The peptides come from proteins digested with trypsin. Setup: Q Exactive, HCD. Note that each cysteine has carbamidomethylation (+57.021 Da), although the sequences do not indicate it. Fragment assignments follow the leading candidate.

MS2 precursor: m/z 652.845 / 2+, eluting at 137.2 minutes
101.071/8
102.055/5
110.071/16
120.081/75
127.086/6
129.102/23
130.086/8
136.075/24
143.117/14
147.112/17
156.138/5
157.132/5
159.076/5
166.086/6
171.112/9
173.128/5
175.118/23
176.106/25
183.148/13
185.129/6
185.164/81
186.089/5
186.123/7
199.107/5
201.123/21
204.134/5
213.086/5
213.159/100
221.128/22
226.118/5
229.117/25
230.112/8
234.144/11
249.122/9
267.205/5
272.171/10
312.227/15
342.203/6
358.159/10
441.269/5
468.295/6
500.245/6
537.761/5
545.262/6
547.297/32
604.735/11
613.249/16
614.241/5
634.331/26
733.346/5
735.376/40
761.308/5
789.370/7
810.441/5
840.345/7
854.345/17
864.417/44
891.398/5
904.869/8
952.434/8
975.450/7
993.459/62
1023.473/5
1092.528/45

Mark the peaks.
175.118 y1+ | 547.297 y4+ | 634.331 y5+ | 735.376 y6+ | 864.417 y7+ | 993.459 y8+ | 1092.528 y9+ | 213.159 b2+ | 312.227 b3+ | 441.269 b4+ | 975.450 y8-H2O+ | 537.761 y9-H2O++ | 185.164 a2+ | 201.123 int. VE-CO | 229.117 int. VE | 342.203 int. LVE | 358.159 int. VEE | 101.071 immonium Q | 102.055 immonium E | 120.081 immonium F

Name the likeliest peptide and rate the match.
1) VLVEETSPFQR | very high

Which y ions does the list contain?
y1, y4, y5, y6, y7, y8 and y9.